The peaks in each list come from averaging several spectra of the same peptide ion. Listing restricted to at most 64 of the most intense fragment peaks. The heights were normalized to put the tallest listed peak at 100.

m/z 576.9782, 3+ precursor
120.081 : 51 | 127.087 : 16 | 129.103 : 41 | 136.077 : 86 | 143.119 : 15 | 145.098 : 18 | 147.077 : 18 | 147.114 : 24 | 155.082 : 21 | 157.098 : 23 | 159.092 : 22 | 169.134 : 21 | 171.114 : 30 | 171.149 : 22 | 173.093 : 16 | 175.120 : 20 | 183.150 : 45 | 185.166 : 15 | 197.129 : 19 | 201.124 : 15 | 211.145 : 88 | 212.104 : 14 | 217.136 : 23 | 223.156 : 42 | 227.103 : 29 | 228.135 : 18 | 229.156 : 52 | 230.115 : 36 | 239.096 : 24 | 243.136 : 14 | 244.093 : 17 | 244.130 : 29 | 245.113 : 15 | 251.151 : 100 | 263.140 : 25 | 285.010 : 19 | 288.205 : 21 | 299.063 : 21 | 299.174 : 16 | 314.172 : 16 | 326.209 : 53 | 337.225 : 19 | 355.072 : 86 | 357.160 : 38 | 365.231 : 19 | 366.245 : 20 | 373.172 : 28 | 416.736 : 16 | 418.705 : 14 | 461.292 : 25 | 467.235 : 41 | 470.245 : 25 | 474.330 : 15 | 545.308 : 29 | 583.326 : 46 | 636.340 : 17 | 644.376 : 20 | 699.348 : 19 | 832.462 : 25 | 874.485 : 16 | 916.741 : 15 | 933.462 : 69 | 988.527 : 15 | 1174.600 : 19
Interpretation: ATPMQLVNGDEVLTLK
Reliability: good
Other candidates: none found
Molecular formula: C75H129N19O25S | Cleavages seen: 5 of 15 | Protein's organism: Escherichia coli | Order taken from the database: A1-T2, P3-V7, G9-V12, L13-L15
Fragment assignments:
  147.11 y1
  474.33 y4
  874.49 y8
  988.53 y9
  173.09 b2
  129.10 y1-H2O
  229.16 y4-NH3++
  155.08 b2-H2O
  145.10 a2

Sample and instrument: The sample comes from Escherichia coli. Peptides were fragmented with HCD.